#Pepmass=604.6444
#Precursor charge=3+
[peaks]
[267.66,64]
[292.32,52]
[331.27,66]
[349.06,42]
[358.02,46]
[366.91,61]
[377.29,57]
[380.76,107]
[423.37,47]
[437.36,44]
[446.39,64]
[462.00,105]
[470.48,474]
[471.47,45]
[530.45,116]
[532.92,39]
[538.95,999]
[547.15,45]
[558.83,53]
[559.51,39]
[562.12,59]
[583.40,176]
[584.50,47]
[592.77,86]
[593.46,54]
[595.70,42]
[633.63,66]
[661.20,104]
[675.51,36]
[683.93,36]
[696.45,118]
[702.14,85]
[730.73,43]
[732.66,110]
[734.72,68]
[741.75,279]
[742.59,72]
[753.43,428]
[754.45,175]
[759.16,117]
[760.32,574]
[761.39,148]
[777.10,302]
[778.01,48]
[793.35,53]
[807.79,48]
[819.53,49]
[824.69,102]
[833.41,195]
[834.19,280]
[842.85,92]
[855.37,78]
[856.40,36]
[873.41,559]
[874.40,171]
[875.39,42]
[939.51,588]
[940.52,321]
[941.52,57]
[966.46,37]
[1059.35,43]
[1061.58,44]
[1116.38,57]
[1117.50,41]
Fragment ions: 331.27 is y3 +ALK | 446.39 is y4 +D | 583.40 is y5 +H | 696.45 is y6 +L | 753.43 is y7 +G | 377.29 is y7++ | 939.51 is y8 +W | 470.48 is y8++ | 702.14 is y12++ | 759.16 is y14++ +GG | 538.95 is y15+++ +P | 547.15 is b6 | 661.20 is b7 +N | 760.32 is b8 +V | 380.76 is b8++ | 873.41 is b9 +I | 437.36 is b9++ | 530.45 is b10++ +W | 558.83 is b11++ +G | 683.93 is b13++ +LH | 741.75 is b14++ +D | 777.10 is b15++ +A | 833.41 is b16++ +L | 855.37 is b9-H2O | 824.69 is b16-H2O++ | 584.50 is y5 isotope | 754.45 is y7 isotope | 761.39 is b8 isotope | 874.40 is b9 isotope | 940.52 is y8 isotope
Sequence: (pyro)-QSPGGHNVIWGLHDALK
Estimated confidence: 85%
Other possibilities: (pyro)-QSPGGHNVIWGLHDAIK (prob. 10%)
These differ only by I and L, which have the same mass.
Monoisotopic mass: 1810.9115 Da
Precursor error: -0.1 ppm
Share of listed intensity explained: 76%
Precursor neutral mass: 1810.911 Da
Order taken from the database: Q1-S2

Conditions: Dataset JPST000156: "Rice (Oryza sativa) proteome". The sample derives from Oryza sativa. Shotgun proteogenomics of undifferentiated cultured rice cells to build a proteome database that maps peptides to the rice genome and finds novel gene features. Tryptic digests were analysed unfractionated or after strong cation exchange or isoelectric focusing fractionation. Recorded for this sample: material: undifferentiated cultured cells; extract: tryptic digest. Protein digestion was performed with trypsin. Spectrometer: LTQ Orbitrap. Fragment m/z values are accurate only to about 0.5.